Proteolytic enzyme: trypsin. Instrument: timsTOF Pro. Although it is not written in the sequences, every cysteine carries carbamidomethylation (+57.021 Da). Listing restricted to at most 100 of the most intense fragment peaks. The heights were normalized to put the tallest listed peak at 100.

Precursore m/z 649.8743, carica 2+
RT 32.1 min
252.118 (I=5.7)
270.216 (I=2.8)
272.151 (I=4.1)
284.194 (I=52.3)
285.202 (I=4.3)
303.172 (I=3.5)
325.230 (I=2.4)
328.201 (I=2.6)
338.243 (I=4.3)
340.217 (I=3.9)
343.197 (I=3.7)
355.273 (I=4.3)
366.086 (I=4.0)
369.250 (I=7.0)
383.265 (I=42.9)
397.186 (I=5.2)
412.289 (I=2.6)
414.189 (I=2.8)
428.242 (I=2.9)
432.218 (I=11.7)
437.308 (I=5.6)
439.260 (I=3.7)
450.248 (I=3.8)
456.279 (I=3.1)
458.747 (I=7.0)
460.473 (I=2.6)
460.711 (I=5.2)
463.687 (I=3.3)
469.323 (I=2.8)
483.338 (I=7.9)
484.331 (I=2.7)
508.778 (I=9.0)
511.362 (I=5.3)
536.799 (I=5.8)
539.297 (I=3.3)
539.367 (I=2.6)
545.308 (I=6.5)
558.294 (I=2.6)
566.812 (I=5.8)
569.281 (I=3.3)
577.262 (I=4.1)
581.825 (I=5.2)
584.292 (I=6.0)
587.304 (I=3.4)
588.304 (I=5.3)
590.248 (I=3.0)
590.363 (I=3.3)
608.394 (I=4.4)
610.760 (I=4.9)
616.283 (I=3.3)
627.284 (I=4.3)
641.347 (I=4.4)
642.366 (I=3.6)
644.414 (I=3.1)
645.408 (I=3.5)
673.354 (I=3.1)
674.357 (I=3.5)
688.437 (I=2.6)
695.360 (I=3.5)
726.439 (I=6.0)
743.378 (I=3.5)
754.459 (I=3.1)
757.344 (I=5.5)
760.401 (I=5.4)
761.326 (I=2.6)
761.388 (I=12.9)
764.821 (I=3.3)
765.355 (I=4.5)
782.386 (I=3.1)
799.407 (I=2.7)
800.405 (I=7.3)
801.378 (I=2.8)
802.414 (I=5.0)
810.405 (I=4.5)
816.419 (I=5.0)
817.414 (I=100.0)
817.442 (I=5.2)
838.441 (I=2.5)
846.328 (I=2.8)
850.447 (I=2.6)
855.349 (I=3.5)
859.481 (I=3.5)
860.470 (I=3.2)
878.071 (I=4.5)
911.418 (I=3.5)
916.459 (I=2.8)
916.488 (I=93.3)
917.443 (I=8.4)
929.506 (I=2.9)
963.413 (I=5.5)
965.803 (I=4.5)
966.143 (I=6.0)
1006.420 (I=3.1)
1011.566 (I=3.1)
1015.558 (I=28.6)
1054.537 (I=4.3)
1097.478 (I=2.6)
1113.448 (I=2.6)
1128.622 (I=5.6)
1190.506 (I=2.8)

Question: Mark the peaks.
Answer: 303.172 [y3 +GAR], 432.218 [y4 +E], 545.308 [y5 +I], 673.354 [y6 +Q], 760.401 [y7 +S], 817.414 [y8 +G], 916.488 [y9 +V], 458.747 [y9^2+], 1015.558 [y10 +V], 1128.622 [y11 +I], 284.194 [b3 +AVI], 383.265 [b4 +V], 754.459 [b8], 743.378 [y7-NH3], 799.407 [y8-H2O], 800.405 [y8-NH3], 355.273 [a4], 343.197 [VVGS internal], 369.250 [IVVG internal]

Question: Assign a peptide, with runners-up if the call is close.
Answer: {"AVIVVGSQIEGAR": "99%"}

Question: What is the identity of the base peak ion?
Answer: The signal at m/z 817.414 corresponds to y8, namely the last 8 residues (GSQIEGAR), charge 1+.